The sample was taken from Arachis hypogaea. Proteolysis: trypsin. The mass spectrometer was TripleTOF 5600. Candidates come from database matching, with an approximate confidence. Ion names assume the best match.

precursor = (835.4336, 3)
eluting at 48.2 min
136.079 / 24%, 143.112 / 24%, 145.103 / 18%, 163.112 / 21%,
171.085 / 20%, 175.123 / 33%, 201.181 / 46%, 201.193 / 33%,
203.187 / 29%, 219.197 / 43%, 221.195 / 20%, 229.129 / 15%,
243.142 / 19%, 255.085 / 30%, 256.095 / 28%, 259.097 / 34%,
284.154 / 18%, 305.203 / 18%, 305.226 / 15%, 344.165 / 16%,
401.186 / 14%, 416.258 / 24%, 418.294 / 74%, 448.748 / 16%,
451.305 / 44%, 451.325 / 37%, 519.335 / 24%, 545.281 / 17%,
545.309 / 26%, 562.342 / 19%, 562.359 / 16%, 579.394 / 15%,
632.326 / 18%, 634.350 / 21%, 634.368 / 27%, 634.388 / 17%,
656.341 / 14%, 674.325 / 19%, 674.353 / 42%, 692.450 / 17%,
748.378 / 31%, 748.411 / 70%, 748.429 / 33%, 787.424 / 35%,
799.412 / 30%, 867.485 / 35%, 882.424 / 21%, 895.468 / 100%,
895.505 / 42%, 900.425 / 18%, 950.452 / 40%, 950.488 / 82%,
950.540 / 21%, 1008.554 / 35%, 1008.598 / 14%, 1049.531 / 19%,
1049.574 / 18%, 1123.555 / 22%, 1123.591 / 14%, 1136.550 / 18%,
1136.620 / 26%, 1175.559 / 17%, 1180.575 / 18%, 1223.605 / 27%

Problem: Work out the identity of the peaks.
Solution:
416.26: y3 +LQR
545.31: y4 +E
674.35: y5 +E
787.42: y6 +L
950.49: y7 +Y
1049.57: y8 +V
1223.61: y10 +SS
418.29: b1 +(itraq8)-L
519.34: b2 +T
634.37: b3 +D
748.41: b4 +N
895.47: b5 +F
1008.55: b6 +L
1123.59: b7 +D
656.34: y5-H2O
867.49: a5

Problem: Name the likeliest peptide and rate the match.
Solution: (itraq8)-LTDNFLDGTSSVYLEELQR, probability 99%

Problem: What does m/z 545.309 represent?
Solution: Assignment for m/z 545.309: y4, i.e. the last 4 residues (ELQR), charge 1+.

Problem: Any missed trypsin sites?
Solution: No, none.

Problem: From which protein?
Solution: 2-oxoglutarate dehydrogenase, mitochondrial (Ahy_B09g099598, A0A444XV77), residues 66 to 84; the same sequence is also encoded elsewhere (other genes: 1).